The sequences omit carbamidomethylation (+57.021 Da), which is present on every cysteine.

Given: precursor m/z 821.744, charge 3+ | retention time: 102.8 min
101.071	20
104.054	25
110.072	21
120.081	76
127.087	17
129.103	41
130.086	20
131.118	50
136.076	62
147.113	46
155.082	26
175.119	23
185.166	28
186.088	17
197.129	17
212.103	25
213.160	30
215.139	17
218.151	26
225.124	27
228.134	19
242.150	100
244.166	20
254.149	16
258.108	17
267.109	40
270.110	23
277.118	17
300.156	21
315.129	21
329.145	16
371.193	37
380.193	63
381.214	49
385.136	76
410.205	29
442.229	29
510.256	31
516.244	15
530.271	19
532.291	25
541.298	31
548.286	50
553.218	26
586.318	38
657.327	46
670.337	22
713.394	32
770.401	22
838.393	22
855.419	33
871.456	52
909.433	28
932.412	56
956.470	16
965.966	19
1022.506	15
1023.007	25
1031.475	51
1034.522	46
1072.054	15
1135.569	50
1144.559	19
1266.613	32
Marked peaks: y1+ +K = 147.113; y2+ +A = 218.151; y3+ +Y = 381.214; y4+ +E = 510.256; y5+ +F = 657.327; y6+ +L = 770.401; y7+ +T = 871.456; y8+ +Y = 1034.522; y9+ +T = 1135.569; y10+ +M = 1266.613; b2+ +LQ = 242.150; b3+ +E = 371.193; b4+ +A = 442.229; b5+ +V = 541.298; b6+ +E = 670.337; b8+ +AN = 855.419; y1-H2O+ = 129.103; y1-NH3+ = 130.086; b2-NH3+ = 225.124; b8-NH3+ = 838.393; internal-AN = 186.088; internal-TL-H2O = 197.129; internal-TL = 215.139; internal-NL = 228.134; internal-QE = 258.108; internal-FE = 277.118; internal-EAV = 300.156; internal-EAN = 315.129; internal-QEA = 329.145; imm. Q = 101.071; imm. M = 104.054; imm. F = 120.081; imm. Y = 136.076
Best candidate: LQEAVEANLGTAMTYTLFEYAK [high]
Mods: none; Calculated monoisotopic mass: 2462.2039 Da; Explained intensity: 54%; Cleavages seen: 16 of 21; Taxon: Homo sapiens

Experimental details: Sample organism: Homo sapiens. Sample conditions: material: kidney tissue; method: LC-MS/MS, Q Exactive HF. The proteins underwent trypsin digestion. MS2 fragmentation method: HCD.